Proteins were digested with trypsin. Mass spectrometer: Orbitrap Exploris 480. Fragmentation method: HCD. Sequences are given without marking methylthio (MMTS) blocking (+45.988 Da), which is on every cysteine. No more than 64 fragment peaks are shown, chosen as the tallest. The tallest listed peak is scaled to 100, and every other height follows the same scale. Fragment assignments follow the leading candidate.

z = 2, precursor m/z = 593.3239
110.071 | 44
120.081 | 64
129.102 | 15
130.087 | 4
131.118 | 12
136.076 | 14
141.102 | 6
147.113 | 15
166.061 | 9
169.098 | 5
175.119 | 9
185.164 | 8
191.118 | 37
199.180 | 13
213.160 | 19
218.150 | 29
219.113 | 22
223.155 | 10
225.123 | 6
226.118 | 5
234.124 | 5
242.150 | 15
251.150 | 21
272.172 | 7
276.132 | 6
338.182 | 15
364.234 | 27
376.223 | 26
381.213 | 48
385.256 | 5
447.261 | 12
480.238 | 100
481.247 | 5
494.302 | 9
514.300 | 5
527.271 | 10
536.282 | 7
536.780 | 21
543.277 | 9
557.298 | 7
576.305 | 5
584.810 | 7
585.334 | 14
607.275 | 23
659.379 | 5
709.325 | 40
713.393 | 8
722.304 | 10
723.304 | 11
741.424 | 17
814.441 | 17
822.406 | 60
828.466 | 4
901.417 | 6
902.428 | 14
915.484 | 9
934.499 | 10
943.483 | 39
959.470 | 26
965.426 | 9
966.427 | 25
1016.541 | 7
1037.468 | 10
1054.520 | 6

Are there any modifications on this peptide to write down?
No modification to report.

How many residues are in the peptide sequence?
The peptide has 9 residues.

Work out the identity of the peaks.
175.119 = y1 +R; 338.182 = y2 +Y; 709.325 = y5 +NQE; 822.406 = y6 +L; 959.470 = y7 +H; 480.238 = y7 2+; 536.780 = y8 2+ +L; 364.234 = b3 +LLH; 199.180 = a2; 584.810 = parent-NH3 2+; 110.071 = Imm-H; 136.076 = Imm-Y

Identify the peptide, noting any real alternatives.
LLHLNQEYR, probability 99%
Another precursor seems to contribute: FAGSVDPTM[Oxidation]DK, 2+, precursor 592.27. Ions: 147.113 = y1; 219.113 = b2; 276.132 = b3; 607.275 = y5; 722.304 = y6; 965.426 = y9